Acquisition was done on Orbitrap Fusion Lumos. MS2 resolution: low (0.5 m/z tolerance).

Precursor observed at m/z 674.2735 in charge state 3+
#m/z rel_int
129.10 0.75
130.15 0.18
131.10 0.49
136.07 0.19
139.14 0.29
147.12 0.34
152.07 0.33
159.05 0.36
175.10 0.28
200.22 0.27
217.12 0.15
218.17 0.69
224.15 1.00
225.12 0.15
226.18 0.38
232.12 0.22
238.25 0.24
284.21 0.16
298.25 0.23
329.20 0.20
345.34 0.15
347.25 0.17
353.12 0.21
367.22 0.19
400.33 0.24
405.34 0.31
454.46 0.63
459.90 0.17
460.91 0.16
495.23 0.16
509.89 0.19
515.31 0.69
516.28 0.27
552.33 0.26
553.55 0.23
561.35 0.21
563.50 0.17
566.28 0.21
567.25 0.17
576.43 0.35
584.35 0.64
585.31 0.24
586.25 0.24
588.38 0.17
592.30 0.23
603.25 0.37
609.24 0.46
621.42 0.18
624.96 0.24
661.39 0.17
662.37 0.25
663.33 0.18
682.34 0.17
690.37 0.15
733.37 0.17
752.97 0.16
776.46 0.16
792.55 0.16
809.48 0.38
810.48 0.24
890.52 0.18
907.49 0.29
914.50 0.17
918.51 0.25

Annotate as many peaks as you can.
147.12: y1 +K | 218.17: y2 +A | 347.25: y3 +E | 515.31: y5 +PA | 682.34: y6 +S[Phospho] | 907.49: y8 +PK | 454.46: y8(2+) | 603.25: y11(2+) +PAE | 914.50: b8 | 129.10: y1-H2O | 200.22: y2-H2O | 329.20: y3-H2O | 584.35: y6-H3PO4 | 809.48: y8-H3PO4 | 224.15: b3-H3PO4 | 353.12: b4-H3PO4 | 552.33: b6-H3PO4 | 621.42: b12-H3PO4(2+) | 661.39: b12-H2O(2+) | 516.28: y5+i | 585.31: y6-H3PO4+i

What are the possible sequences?
S[Phospho]PGEAKS[Phospho]PAEPKS[Phospho]PAEAK (confidence 99%)

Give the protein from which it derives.
Neurofilament heavy polypeptide (Nefh, P19246), residues 679 to 696.